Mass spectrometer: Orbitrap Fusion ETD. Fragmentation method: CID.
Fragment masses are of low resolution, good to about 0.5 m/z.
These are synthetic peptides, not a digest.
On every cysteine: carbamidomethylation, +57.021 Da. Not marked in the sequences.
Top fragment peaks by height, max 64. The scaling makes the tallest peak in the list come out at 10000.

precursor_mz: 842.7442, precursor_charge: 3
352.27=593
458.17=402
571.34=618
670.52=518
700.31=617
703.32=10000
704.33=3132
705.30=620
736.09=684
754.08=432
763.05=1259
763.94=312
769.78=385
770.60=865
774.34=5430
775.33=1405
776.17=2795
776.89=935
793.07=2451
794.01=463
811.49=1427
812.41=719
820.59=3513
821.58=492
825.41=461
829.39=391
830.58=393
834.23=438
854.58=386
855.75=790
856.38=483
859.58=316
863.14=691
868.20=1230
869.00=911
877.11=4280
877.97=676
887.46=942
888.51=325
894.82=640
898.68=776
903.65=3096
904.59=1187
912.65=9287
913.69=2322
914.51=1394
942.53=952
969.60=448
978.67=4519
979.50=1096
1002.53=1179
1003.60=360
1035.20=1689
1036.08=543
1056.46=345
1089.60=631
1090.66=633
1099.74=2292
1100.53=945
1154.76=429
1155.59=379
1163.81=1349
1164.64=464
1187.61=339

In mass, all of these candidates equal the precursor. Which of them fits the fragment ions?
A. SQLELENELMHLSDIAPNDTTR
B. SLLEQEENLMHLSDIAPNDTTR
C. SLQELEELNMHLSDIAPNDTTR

The answer is SLQELEELNMHLSDIAPNDTTR, option C.

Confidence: 0.99
Labelled peaks: {"y6": 703.32, "y6(2+)": 352.27, "y7": 774.34, "y8": 887.46, "y9": 1002.53, "y10": 1089.60, "y12(2+)": 670.52, "y13(2+)": 736.09, "y14(2+)": 793.07, "y17(2+)": 978.67, "y18(2+)": 1035.20, "y19(2+)": 1099.74, "y20(2+)": 1163.81, "y20(3+)": 776.17, "b4": 458.17, "b5": 571.34, "b6": 700.31, "b7": 829.39, "b8": 942.53, "b9": 1056.46, "b10": 1187.61, "b13(2+)": 763.05, "b14(2+)": 820.59, "b15(2+)": 877.11, "b16(2+)": 912.65, "b15-H2O(2+)": 868.20, "b16-H2O(2+)": 903.65, "b14-H2O(2+) or b7-H2O": 811.49, "y6 13C": 704.33, "y7 13C": 775.33, "y8 13C": 888.51, "y9 13C": 1003.60}